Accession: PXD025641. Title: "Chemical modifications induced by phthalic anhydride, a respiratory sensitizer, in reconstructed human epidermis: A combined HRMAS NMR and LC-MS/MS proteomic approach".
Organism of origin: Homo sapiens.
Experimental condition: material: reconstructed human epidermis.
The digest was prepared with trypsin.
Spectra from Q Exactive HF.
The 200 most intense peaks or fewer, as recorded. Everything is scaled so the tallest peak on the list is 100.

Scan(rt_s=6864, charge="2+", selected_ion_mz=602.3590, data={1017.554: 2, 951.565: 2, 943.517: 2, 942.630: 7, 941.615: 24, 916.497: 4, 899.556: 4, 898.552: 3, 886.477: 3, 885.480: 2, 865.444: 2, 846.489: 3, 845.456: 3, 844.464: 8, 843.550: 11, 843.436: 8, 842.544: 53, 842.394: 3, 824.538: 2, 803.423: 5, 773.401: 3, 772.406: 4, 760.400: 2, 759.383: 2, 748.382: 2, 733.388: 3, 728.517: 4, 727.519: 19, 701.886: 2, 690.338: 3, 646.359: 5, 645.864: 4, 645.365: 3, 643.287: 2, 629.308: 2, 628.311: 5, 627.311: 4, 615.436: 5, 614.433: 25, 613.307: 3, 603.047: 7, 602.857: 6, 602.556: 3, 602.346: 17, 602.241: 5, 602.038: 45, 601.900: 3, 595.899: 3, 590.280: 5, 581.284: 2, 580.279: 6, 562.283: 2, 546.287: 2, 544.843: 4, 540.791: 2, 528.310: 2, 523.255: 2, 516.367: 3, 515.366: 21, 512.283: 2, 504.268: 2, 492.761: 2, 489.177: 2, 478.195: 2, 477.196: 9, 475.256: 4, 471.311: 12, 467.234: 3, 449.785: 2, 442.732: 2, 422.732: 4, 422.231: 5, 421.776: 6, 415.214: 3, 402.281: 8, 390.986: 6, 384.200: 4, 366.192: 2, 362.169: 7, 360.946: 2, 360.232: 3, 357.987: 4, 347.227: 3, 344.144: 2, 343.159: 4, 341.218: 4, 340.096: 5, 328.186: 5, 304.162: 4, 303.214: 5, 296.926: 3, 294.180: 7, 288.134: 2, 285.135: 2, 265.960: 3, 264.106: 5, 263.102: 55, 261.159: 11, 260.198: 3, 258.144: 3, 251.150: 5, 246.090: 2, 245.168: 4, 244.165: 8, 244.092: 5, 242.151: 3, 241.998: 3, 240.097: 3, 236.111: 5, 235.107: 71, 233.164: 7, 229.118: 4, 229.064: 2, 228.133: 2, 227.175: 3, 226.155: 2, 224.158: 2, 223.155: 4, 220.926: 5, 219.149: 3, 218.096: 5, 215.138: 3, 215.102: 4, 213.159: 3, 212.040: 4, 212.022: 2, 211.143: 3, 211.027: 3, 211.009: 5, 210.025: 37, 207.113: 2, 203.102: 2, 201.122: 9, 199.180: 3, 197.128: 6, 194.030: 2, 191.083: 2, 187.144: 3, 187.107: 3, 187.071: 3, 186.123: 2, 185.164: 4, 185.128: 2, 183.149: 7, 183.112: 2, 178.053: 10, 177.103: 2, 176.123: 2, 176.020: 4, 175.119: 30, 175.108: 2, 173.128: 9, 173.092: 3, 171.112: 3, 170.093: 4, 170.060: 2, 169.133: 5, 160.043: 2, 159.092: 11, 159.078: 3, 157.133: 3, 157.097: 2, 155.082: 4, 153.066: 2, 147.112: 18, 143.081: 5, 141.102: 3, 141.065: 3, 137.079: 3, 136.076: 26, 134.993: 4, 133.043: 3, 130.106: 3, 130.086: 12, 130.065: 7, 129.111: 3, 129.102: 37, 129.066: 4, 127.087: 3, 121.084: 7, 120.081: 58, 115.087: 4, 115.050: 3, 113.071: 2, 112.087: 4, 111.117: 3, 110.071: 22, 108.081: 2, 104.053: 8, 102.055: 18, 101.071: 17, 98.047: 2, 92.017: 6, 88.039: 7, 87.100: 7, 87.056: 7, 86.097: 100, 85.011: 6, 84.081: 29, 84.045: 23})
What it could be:
1. DFVDLVLVKR | 0.99
Modifications: none | Molecular formula: C56H94N14O15 | Precursor error: +0.9 ppm | Share of listed intensity explained: 44% | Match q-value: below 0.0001 | Observed mass: 1202.703 Da
What each peak is: 175.12: y1 +R, 303.21: y2 +K, 402.28: y3 +V, 515.37: y4 +L, 614.43: y5 +V, 727.52: y6 +L, 842.54: y7 +D, 421.78: y7^2, 941.62: y8 +V, 471.31: y8^2, 544.84: y9^2 +F, 263.10: b2 +DF, 362.17: b3 +V, 477.20: b4 +D, 590.28: b5 +L, 824.54: y7-18, 88.04: a1, 235.11: a2, 562.28: a5, 185.16: int. LV-28, 187.11: int. VD-28, 201.12: int. DL-28, 213.16: int. LV, 215.10: int. VD, 229.12: int. DL, 328.19: int. VDL, 475.26: int. FVDL, 84.08: immonium K-17, 86.10: immonium L/I, 112.09: immonium R-17, 120.08: immonium F, 87.10: immonium L/I 13C, 121.08: immonium F 13C, 176.12: y1 13C, 236.11: a2 13C, 264.11: b2 13C, 478.20: b4 13C, 516.37: y4 13C, 615.44: y5 13C, 728.52: y6 13C, 843.55: y7 13C